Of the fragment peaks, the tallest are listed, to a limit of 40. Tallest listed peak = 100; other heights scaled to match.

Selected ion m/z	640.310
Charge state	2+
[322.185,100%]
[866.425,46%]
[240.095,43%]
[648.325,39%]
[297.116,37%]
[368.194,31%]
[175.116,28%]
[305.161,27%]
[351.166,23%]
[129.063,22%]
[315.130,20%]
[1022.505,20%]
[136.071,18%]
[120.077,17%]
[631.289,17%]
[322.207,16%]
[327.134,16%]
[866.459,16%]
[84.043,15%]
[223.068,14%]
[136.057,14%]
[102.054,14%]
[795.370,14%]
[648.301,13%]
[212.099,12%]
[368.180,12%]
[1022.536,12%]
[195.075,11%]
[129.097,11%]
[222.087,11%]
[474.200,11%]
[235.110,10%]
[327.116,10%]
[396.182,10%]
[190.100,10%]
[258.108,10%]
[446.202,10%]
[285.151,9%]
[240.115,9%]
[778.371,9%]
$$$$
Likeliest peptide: EQGVAFPNDFR
Est. probability: 99%
Next best: none found
Modifications: none
Chemical formula: C57H82N16O18
Theoretical neutral mass: 1278.5993 Da
Intensity explained: 54%
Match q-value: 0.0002
Residues the ladder does not order: E1-Q2, P7-D9
Explained peaks:
  84.043 immonium E-H2O
  102.054 a(1)
  175.116 y(1)
  240.095 b(2)-H2O
  258.108 b(2)
  297.116 b(3)-H2O
  305.161 y(2)-NH3
  315.130 b(3)
  322.185 y(2)
  396.182 b(4)-H2O
  474.200 internal FPND
  631.289 y(5)-NH3
  648.301 y(5)
  795.370 y(6)
  866.425 y(7)
  1022.505 y(9)

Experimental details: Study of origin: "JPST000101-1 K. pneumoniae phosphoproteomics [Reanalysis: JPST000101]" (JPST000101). The origin of the sample is Klebsiella pneumoniae. Recorded for this sample: extract: phosphopeptide enrichment. The proteins underwent trypsin digestion. The spectra were recorded on TripleTOF 5600.